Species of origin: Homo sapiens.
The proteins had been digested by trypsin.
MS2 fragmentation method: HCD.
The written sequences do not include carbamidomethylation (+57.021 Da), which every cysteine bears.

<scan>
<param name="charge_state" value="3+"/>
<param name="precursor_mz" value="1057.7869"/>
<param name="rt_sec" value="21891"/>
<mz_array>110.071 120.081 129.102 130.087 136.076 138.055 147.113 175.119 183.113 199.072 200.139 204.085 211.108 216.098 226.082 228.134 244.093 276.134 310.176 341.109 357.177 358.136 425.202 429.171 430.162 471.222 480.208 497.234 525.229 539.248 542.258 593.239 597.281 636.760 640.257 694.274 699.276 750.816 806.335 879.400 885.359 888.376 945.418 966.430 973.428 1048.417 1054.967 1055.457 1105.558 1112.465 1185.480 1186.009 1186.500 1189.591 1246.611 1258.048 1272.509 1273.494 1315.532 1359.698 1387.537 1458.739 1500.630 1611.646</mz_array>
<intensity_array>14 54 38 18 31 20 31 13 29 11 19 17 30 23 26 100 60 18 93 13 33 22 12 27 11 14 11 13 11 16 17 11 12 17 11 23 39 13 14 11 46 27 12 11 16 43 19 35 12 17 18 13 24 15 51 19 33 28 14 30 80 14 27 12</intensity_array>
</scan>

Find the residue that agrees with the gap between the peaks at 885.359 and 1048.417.
Observed difference: 163.058. Matching residue: tyrosine (Y). Residue mass: 163.063.

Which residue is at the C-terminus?
The residue is lysine (K).

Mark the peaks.
H immonium 110.071
F immonium 120.081
y1-H2O 129.102
y1-NH3 130.087
Y immonium 136.076
y1 147.113
a2 200.139
b2-NH3 211.108
NE-CO internal 216.098
NE-H2O internal 226.082
b2 228.134
NE internal 244.093
FQ internal 276.134
y2 310.176
b3 357.177
NEN internal 358.136
y3 425.202
NENA internal 429.171
b4 471.222
b5-NH3 525.229
y4 539.248
b5 542.258
y8++ 593.239
y9++ 636.760
b6-NH3 640.257
y10++ 694.274
y5 699.276
y11++ 750.816
y12-NH3++ 806.335
y6 885.359
y13++ 888.376
y15++ 973.428
y7 1048.417
y16++ 1054.967
y17++ 1112.465
y8 1185.480
y18++ 1186.009
y18++ M+1 1186.500
y20++ 1258.048
y9 1272.509
y21++ 1315.532
y10 1387.537
y11 1500.630
y12-NH3 1611.646

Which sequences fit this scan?
INENADGSFDYGLFQIN[Deamidated]SHYWCNDYK
Posterior probability: 0.99
Competing matches: none

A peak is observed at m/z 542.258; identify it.
The m/z 542.258 peak is b5, meaning the first 5 residues (INENA), charge 1+.

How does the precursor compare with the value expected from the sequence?
Theory gives m/z 1057.7857; the error is then +1.1 ppm.

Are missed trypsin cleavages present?
No missed sites.